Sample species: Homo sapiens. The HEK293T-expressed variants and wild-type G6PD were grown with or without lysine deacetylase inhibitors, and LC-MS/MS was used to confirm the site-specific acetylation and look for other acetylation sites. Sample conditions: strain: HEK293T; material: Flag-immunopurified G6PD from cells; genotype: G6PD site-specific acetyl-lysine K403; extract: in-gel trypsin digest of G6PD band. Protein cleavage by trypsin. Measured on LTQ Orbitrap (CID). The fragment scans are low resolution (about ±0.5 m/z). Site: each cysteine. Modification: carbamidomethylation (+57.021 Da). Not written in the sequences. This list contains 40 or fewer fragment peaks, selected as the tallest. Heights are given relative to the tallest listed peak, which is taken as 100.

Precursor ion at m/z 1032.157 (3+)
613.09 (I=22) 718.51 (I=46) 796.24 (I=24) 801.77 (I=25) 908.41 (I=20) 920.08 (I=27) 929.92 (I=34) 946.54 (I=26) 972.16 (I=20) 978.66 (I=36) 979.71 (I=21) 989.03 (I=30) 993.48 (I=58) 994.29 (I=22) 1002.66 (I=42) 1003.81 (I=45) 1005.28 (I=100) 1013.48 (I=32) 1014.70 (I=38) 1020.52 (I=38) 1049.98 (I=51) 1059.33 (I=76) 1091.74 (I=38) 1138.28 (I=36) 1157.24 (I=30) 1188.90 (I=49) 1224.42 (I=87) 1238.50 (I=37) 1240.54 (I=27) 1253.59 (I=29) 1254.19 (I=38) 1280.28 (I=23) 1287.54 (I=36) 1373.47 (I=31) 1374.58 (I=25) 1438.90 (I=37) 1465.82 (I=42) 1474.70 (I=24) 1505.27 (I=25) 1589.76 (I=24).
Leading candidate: EELFQGDAFHQ[Deamidated]SDTHIFIIM[Oxidation]GASGDLAK
Posterior probability: 30%
Other contenders: EELFQGDAFHQSDTHIFIIM[Oxidation]GASGDLAK selected as M+1 (prob. 25%); EELFQ[Deamidated]GDAFHQSDTHIFIIM[Oxidation]GASGDLAK (prob. 25%)
Identified fragments (top candidate):
613.09 (I=22)(none) 718.51 (I=46)(y8) 796.24 (I=24)(none) 801.77 (I=25)(none) 908.41 (I=20)(none) 920.08 (I=27)(b16-H2O(2+)) 929.92 (I=34)(none) 946.54 (I=26)(y26(3+)) 972.16 (I=20)(none) 978.66 (I=36)(y10) 979.71 (I=21)(y10+i) 989.03 (I=30)(none) 993.48 (I=58)(none) 994.29 (I=22)(none) 1002.66 (I=42)(b17(2+)) 1003.81 (I=45)(none) 1005.28 (I=100)(none) 1013.48 (I=32)(none) 1014.70 (I=38)(none) 1020.52 (I=38)(none) 1049.98 (I=51)(none) 1059.33 (I=76)(b18(2+)) 1091.74 (I=38)(y11) 1138.28 (I=36)(none) 1157.24 (I=30)(none) 1188.90 (I=49)(none) 1224.42 (I=87)(none) 1238.50 (I=37)(y12) 1240.54 (I=27)(none) 1253.59 (I=29)(none) 1254.19 (I=38)(none) 1280.28 (I=23)(none) 1287.54 (I=36)(none) 1373.47 (I=31)(none) 1374.58 (I=25)(none) 1438.90 (I=37)(none) 1465.82 (I=42)(none) 1474.70 (I=24)(none) 1505.27 (I=25)(none) 1589.76 (I=24)(y15 or b14-NH3).